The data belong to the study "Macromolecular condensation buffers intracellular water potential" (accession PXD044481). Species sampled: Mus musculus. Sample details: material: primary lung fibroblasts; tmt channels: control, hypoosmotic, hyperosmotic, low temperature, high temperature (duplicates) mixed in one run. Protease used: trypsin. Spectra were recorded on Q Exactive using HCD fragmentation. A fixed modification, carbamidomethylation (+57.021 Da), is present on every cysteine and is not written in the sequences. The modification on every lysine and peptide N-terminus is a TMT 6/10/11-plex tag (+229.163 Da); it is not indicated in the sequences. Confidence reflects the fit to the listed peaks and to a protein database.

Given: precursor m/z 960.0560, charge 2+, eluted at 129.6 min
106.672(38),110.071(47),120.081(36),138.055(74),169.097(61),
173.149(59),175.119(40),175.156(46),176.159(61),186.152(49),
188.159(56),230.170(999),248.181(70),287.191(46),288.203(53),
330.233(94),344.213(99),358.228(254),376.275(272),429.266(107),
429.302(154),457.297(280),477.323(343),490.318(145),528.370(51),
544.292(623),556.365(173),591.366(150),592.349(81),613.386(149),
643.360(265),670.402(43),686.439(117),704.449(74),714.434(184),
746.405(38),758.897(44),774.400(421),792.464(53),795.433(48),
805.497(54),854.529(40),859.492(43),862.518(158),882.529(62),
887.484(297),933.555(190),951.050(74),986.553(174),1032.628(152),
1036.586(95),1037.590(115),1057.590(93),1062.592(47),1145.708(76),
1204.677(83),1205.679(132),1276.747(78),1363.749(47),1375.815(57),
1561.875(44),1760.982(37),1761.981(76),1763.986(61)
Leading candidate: QADVMIVAGTLTNK [confident, 99%]
Mods: only the fixed ones
Monoisotopic mass: 1918.0963 Da
Mass error: +0.6 ppm
Matched intensity: 61%
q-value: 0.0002
Observed mass: 1918.097 Da
Stretches of unproven order: none
Annotated peaks: 230.17: cleaved tag, 330.23: a(1), 358.23: b(1), 376.28: y(1), 429.27: b(2), 490.32: y(2), 544.29: b(3), 591.37: y(3), 643.36: b(4), 686.44: y(4)-H2O, 704.45: y(4), 746.41: a(5), 774.40: b(5), 805.50: y(5), 859.49: a(6), 862.52: y(6), 887.48: b(6), 933.56: y(7), 951.05: parent-H2O^2, 986.55: b(7), 1032.63: y(8), 1057.59: b(8), 1145.71: y(9), 1276.75: y(10), 1375.82: y(11), 1561.88: y(13)